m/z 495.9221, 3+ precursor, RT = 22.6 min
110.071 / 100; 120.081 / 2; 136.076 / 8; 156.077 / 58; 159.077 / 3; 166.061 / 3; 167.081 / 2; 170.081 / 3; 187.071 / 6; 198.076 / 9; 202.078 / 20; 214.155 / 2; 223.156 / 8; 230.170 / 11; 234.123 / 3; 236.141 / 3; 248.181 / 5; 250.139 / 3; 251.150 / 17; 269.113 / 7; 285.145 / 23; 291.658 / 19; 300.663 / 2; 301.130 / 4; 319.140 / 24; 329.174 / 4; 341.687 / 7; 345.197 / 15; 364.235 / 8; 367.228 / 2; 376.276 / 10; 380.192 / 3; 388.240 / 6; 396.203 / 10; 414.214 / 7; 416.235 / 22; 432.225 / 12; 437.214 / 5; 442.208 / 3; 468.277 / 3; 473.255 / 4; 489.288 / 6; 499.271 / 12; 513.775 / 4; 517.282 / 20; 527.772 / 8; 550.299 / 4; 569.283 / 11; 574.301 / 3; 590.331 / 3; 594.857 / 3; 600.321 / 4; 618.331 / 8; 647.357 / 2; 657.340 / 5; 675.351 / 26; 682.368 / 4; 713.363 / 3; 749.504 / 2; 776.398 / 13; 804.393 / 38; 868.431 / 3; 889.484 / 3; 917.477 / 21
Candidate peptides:
1. [TMT6plex]-DATTGELHLYH, 99%
Modifications: a TMT 6/10/11-plex tag on the N-terminus
Chemical formula: C63[13C]4H101N16[15N]O21
Error: -1.2 ppm
Cleavages seen: 10 of 10
Peak labels: [(110.071, "immonium H"), (136.076, "immonium Y"), (156.077, "y1"), (159.077, "int. TG"), (187.071, "int. GE"), (223.156, "int. LH-28"), (230.170, "tag ion"), (251.150, "int. LH"), (285.145, "y4(2+)"), (301.130, "y2-18"), (319.140, "y2"), (341.687, "y5(2+)"), (345.197, "b1"), (364.235, "int. LHL"), (380.192, "int. ELH"), (388.240, "a2"), (414.214, "y3-18"), (416.235, "b2"), (432.225, "y3"), (437.214, "int. GELH"), (489.288, "a3"), (499.271, "b3-18"), (517.282, "b3"), (527.772, "b8(2+)"), (569.283, "y4"), (590.331, "a4"), (600.321, "b4-18"), (618.331, "b4"), (647.357, "a5"), (657.340, "b5-18"), (675.351, "b5"), (682.368, "y5"), (776.398, "a6"), (804.393, "b6"), (868.431, "y7"), (889.484, "a7"), (917.477, "b7")]

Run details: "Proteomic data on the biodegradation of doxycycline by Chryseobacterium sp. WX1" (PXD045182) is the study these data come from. The origin of the sample is Chryseobacterium sp. P567. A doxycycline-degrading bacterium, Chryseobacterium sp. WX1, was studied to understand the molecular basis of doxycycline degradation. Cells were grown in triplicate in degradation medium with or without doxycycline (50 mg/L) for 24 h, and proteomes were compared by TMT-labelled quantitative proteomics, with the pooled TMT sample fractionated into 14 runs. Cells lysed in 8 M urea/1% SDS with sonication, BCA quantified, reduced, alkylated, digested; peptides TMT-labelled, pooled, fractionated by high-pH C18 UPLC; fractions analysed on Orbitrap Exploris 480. Sample details: strain: WX1; material: cells; time: 24 h; medium: doxycycline degradation medium. Proteins were cut into peptides with trypsin. The instrument was Orbitrap Exploris 480, and the fragmentation method was HCD.